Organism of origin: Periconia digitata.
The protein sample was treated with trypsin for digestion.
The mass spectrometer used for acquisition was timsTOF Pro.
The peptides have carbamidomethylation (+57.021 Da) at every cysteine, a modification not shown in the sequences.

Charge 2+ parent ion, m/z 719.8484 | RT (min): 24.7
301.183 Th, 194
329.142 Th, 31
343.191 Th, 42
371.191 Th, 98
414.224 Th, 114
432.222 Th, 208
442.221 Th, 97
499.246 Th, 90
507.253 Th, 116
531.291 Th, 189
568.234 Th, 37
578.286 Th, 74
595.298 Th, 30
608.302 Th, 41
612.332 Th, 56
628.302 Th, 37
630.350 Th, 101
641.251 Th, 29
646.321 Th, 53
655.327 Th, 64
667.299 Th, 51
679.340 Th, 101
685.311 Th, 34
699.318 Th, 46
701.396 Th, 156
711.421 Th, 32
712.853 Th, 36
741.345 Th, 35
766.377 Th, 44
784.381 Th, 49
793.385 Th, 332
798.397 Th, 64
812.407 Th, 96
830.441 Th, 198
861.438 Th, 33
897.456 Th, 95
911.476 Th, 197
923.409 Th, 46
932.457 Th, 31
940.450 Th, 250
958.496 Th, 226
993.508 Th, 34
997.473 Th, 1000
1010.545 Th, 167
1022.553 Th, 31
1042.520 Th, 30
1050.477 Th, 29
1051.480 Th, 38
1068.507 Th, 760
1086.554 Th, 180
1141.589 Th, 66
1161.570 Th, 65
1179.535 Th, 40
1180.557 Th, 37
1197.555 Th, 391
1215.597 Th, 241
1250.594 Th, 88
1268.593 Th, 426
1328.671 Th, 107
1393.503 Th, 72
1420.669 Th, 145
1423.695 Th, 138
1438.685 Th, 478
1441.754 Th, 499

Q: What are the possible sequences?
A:
* GLAEAGFNTACISK (confidence 99%)

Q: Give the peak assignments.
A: y4 = 507.253, y5 = 578.286, y6 = 679.340, y7 = 793.385, y8 = 940.450, y9 = 997.473, y10 = 1068.507, y11 = 1197.555, y12 = 1268.593, b4 = 371.191, b5 = 442.221, b6 = 499.246, b7 = 646.321, b10 = 932.457, y8-NH3 = 923.409, y10-NH3 = 1051.480, y11-H2O = 1179.535, y12-H2O = 1250.594, b7-H2O = 628.302, precursor = 1438.685, internal-AEAG = 329.142